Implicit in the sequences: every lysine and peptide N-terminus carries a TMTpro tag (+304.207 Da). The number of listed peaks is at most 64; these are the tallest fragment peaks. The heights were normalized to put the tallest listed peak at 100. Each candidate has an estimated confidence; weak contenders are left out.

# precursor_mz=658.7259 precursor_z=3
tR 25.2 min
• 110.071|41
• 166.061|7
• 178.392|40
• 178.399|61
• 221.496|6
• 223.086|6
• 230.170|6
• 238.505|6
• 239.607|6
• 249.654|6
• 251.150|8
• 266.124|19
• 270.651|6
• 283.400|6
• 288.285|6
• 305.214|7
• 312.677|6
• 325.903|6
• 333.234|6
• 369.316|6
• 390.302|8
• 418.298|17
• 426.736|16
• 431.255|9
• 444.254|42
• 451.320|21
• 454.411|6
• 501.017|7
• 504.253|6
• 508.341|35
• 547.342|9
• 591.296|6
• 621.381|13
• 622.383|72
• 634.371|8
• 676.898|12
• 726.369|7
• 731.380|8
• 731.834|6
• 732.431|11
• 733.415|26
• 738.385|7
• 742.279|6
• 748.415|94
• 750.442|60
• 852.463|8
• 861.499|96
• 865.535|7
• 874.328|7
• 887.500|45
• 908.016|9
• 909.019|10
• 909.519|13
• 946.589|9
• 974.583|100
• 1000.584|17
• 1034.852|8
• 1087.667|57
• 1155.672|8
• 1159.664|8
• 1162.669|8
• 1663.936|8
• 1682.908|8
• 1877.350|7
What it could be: {"IESNILIHQNGK": 0.99}
Modified residues: only the fixed ones; Formula: C75[13C]14H150N20[15N]4O25; Calculated mass: 1973.1555 Da; Cleavages seen: 11 of 11; From protein: Syntaxin VAM3 (VAM3, Q12241); Position in protein: 79-90; Species: Saccharomyces cerevisiae
What each peak is:
• 110.071|41 imm(H)
• 166.061|7 ?
• 178.392|40 ?
• 178.399|61 ?
• 221.496|6 ?
• 223.086|6 ?
• 230.170|6 ?
• 238.505|6 ?
• 239.607|6 ?
• 249.654|6 ?
• 251.150|8 IH internal
• 266.124|19 HQ internal
• 270.651|6 ?
• 283.400|6 ?
• 288.285|6 ?
• 305.214|7 intact tag
• 312.677|6 ?
• 325.903|6 ?
• 333.234|6 ?
• 369.316|6 ?
• 390.302|8 a1
• 418.298|17 b1
• 426.736|16 ?
• 431.255|9 ?
• 444.254|42 y5^2
• 451.320|21 y1
• 454.411|6 ?
• 501.017|7 ?
• 504.253|6 ?
• 508.341|35 y2
• 547.342|9 b2
• 591.296|6 ?
• 621.381|13 ?
• 622.383|72 y3
• 634.371|8 b3
• 676.898|12 b9^2
• 726.369|7 ?
• 731.380|8 ?
• 731.834|6 ?
• 732.431|11 y4-H2O
• 733.415|26 y4-NH3
• 738.385|7 ?
• 742.279|6 ?
• 748.415|94 b4
• 750.442|60 y4
• 852.463|8 ?
• 861.499|96 b5
• 865.535|7 ?
• 874.328|7 ?
• 887.500|45 y5
• 908.016|9 ?
• 909.019|10 ?
• 909.519|13 ?
• 946.589|9 a6
• 974.583|100 b6
• 1000.584|17 y6
• 1034.852|8 ?
• 1087.667|57 b7
• 1155.672|8 ?
• 1159.664|8 ?
• 1162.669|8 ?
• 1663.936|8 ?
• 1682.908|8 ?
• 1877.350|7 ?

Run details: Sample from Saccharomyces cerevisiae. The study profiles proteome and phosphoproteome changes during S-phase progression and mitotic arrest in budding yeast. Triplicate cultures were synchronized in G1 with alpha factor and released into fresh medium (harvested at 30 and 40 min, early and late S-phase) or into nocodazole (harvested at 90 min, mitotic arrest). Samples were multiplexed with TMT isobaric tags. Sample conditions: strain: W303; material: cells; genotype: wild type; medium: YEPD (yeast extract, peptone, glucose); method: TMT isobaric labelling. Enzymatic digestion was performed using trypsin. These are HCD spectra.